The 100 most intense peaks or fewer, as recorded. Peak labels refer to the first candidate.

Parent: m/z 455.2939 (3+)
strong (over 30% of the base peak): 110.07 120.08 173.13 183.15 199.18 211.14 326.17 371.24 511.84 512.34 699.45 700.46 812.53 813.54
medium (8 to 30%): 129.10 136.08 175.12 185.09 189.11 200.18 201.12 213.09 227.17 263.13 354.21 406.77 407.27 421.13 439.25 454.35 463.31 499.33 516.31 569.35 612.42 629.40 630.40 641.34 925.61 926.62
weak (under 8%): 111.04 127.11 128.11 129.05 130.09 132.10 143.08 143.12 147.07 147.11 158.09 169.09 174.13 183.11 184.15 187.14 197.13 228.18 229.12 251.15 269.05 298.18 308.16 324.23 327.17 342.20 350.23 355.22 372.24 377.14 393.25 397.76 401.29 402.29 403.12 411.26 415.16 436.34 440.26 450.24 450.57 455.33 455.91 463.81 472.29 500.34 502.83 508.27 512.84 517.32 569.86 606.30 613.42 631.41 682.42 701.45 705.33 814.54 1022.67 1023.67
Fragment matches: 158.09 y(1)-NH3+; 173.13 internal-LS-CO; 174.13 internal-LS-CO isotope; 175.12 y(1)+; 183.11 internal-LS-H2O; 183.15 internal-PL-CO; 184.15 internal-PL-CO isotope; 185.09 internal-DP-CO; 197.13 internal-PV; 199.18 a(2)+; 200.18 a(2)+ isotope; 201.12 internal-LS; 211.14 internal-PL; 213.09 internal-DP; 227.17 b(2)+; 228.18 b(2)+ isotope; 229.12 internal-LD; 324.23 internal-PLL; 326.17 internal-LDP; 327.17 internal-LDP isotope; 342.20 b(3)+; 350.23 y(6)++; 354.21 y(3)-NH3+; 355.22 y(3)-NH3+ isotope; 371.24 y(3)+; 372.24 y(3)+ isotope; 397.76 y(7)-H2O++; 406.77 y(7)++; 407.27 y(7)++ isotope; 411.26 a(4)+; 439.25 b(4)+; 440.26 b(4)+ isotope; 463.31 y(8)++; 463.81 y(8)++ isotope; 499.33 y(4)+; 500.34 y(4)+ isotope; 502.83 y(9)-H2O++; 511.84 y(9)++; 512.34 y(9)++ isotope; 512.84 y(9)++ 2nd isotope; 569.35 y(10)++; 569.86 y(10)++ isotope; 612.42 y(5)+; 613.42 y(5)+ isotope; 682.42 y(6)-NH3+; 699.45 y(6)+; 700.46 y(6)+ isotope; 812.53 y(7)+; 813.54 y(7)+ isotope; 814.54 y(7)+ 2nd isotope; 925.61 y(8)+; 926.62 y(8)+ isotope; 1022.67 y(9)+; 1023.67 y(9)+ isotope
Candidate peptides:
1. LLDPLLSLKPVR (99%)
PTMs: none; Elemental formula: C64H114N16O16; Calculated monoisotopic mass: 1362.8599 Da; Intensity explained: 73%; Bond coverage: 9 of 11; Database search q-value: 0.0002; Specificity: one end was not made by the enzyme; Residues the ladder does not order: P10-V11

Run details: Taxon: Drosophila melanogaster. Digested with trypsin. Acquisition: HCD on Q Exactive.